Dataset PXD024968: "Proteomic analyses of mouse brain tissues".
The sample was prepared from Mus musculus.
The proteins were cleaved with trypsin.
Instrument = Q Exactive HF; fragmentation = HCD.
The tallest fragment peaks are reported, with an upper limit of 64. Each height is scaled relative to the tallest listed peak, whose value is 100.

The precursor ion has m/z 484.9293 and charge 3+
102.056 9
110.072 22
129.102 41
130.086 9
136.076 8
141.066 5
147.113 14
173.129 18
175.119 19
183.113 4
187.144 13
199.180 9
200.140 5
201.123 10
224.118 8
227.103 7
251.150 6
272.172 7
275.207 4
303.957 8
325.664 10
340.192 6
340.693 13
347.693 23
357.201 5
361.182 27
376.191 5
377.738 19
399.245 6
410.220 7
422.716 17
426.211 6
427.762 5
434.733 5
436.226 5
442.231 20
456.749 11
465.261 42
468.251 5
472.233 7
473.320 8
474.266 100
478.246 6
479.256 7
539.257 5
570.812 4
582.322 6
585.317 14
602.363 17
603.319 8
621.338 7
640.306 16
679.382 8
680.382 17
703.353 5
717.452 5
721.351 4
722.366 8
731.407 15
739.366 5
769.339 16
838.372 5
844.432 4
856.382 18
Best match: WRELHEEAVRK
Confidence in the match: very strong, 99%
Other candidates: none found
Modifications: none; Calculated mass: 1451.7633 Da; Error: +1.9 ppm; Intensity explained: 24%; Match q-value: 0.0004; Source protein: Dystrophin (Dmd, P11531); Location: 1353-1363; Species: Mus musculus; Neutral mass: 1451.766 Da; Order taken from the database: W1-E3, A8-R10
Peak annotations: 147.113 -> y1, 473.320 -> y4, 602.363 -> y5, 731.407 -> y6, 434.733 -> y7++, 472.233 -> b3, 585.317 -> b4, 722.366 -> b5, 426.211 -> b6++, 129.102 -> y1-H2O, 130.086 -> y1-NH3, 357.201 -> y6-H2O++, 479.256 -> p-NH3+++, 102.056 -> Imm-E, 110.072 -> Imm-H